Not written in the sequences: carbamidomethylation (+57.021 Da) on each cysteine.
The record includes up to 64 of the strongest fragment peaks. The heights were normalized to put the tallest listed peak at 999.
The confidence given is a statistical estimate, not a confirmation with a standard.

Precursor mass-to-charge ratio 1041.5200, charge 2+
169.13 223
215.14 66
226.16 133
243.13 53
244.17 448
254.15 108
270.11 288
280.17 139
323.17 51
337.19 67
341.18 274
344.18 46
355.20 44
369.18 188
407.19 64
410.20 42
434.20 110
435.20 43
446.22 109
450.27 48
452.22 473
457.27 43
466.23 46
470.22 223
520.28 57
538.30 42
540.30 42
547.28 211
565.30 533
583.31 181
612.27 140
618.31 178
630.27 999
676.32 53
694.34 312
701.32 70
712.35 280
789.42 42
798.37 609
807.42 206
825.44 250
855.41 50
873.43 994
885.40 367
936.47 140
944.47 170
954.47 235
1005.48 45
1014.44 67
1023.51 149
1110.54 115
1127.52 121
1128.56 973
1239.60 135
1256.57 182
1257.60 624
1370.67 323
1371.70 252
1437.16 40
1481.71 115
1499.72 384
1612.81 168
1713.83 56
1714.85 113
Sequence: DGPVTIELESPAPGTATSDPK
Confidence: 0.98
Competing matches: -
Formula: C89H144N22O35
Share of listed intensity explained: 70%
Bonds covered: 13 of 20
Protein: D-aminoacyl-tRNA deacylase 1 (DTD1, Q8TEA8)
Residues: 138-158
Residues the ladder does not order: D1-P3, S10-P11, P13-T15, S18-D19, P20-K21
Interpreted peaks: 244.17 y2; 446.22 y4; 547.28 y5; 618.31 y6; 873.43 y9; 944.47 y10; 1128.56 y12; 1257.60 y13; 1370.67 y14; 1499.72 y15; 1612.81 y16; 270.11 b3; 369.18 b4; 470.22 b5; 583.31 b6; 712.35 b7; 825.44 b8; 954.47 b9; 226.16 y2-18; 341.18 y3-18; 855.41 y9-18; 1110.54 y12-18; 1239.60 y13-18; 1481.71 y15-18; 452.22 b5-18; 565.30 b6-18; 694.34 b7-18; 807.42 b8-18; 936.47 b9-18; 1023.51 b10-18; 215.14 int. TI; 243.13 int. IE; 254.15 int. GPV; 323.17 int. PAPG; 344.18 int. TIE; 355.20 int. GPVT; 457.27 int. TIEL; 540.30 int. PVTIE

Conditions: The material is from Homo sapiens. Acquired with HCD fragmentation.